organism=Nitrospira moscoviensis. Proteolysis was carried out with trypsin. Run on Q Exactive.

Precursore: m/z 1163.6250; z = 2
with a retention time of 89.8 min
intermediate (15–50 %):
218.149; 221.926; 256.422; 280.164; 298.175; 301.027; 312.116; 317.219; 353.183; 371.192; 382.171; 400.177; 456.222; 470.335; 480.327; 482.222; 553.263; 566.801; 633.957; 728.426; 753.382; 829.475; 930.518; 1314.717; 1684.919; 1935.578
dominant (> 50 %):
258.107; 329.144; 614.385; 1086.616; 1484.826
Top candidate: EIQEAASLGLLDGVTTNPSLVAK
Certainty: secure
Other candidates: none
Mods: none
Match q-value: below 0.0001
Protein: Probable transaldolase (tal, A0A0K2G788)
Residues: 12-34
Protein's organism: Nitrospira moscoviensis
Neutral mass: 2325.235 Da
Order taken from the database: E1-Q3, E4-A6, S7-L8, G9-L10, L11-D12, G13-V14, P18-L20, A22-K23
Fragment annotation: 614.385 y6, 1484.826 y15, 329.144 QEA internal, 1086.616 y11, 258.107 QE internal, 1314.717 y13, 353.183 b3-H2O, 728.426 y7, 930.518 y9, 371.192 b3, 218.149 y2, 553.263 b5-H2O, 829.475 y8, 1684.919 y17, 482.222 b4-H2O, 298.175 PSL internal, 317.219 y3, 280.164 PSL-H2O internal